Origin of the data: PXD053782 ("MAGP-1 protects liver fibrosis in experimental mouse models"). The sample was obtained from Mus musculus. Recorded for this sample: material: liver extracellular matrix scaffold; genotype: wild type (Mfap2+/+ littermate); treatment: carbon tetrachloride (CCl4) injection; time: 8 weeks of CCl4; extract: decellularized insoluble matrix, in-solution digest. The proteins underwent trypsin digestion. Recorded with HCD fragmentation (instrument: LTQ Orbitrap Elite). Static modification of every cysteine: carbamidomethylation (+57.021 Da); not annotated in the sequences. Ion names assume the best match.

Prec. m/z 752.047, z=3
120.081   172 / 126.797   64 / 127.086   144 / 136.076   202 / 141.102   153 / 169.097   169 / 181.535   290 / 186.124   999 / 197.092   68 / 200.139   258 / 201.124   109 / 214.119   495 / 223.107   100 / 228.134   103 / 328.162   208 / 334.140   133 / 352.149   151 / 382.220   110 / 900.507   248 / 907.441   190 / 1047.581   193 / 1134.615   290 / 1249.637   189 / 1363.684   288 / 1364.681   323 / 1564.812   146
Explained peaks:
900.507: y7
1047.581: y8 +F
1134.615: y9 +S
1249.637: y10 +D
1363.684: y11 +N
907.441: y15++
214.119: b2 +NV
328.162: b3 +N
197.092: b2-NH3
186.124: a2
200.139: int. NI-CO
201.124: int. IS
228.134: int. NI
334.140: int. SYT-H2O
352.149: int. SYT
382.220: int. PQR
120.081: Imm-F
136.076: Imm-Y
1364.681: y11 M+1
Rank 1: NVNISYTVNDSFFPQRPQK
P(correct): 90%
Modifications: none; Elemental formula: C101H152N28O31; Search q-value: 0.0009; From protein: Carboxylesterase 3A (Ces3a, Q63880); Position in protein: 309-327; Organism: Mus musculus; Neutral mass: 2253.119 Da; Stretches of unproven order: N1-V2, S5-V8, F13-K19